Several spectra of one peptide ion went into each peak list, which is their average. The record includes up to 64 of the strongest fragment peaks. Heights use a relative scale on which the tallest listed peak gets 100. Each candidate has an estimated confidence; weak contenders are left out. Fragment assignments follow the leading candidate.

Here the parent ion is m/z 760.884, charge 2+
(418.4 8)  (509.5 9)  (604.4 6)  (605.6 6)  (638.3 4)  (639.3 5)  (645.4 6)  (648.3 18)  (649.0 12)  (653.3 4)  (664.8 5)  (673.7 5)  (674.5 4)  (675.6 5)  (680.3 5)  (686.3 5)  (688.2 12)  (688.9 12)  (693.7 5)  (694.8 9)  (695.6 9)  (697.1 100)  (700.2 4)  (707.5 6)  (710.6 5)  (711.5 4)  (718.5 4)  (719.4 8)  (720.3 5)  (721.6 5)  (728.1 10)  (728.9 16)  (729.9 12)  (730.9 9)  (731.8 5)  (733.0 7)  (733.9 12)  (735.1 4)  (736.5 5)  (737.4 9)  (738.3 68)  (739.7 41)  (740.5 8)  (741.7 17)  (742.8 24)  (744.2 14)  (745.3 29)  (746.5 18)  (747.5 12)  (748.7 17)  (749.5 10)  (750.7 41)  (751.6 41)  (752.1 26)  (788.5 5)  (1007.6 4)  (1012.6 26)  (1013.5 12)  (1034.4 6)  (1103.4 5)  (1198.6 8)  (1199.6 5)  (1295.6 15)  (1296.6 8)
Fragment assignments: 418.4 y3 +WGR | 604.4 y5 +GE | 788.5 y7 +AL | 1012.6 y9 +SH | 1198.6 y11 +AD | 1295.6 y12 +P | 648.3 y12 2+ | 697.1 y13 2+ +P | 509.5 b5 | 1103.4 b11 | 752.1 precursor-H2O 2+ | 1013.5 y9 iso1 | 1199.6 y11 iso1 | 1296.6 y12 iso1
Match: KPPADSHALGEWGR (99%)
Modified residues: none; Molecular formula: C67H101N21O20; Monoisotopic mass: 1519.7532 Da; Backbone bonds with an ion: 7 of 13; Order not shown by the fragments: A4-D5, S6-H7, A8-L9, G10-E11, W12-R14

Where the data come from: This one is from Rattus norvegicus. Note that fragmentation was by CID. Expect fragment mass errors of up to 0.5 m/z.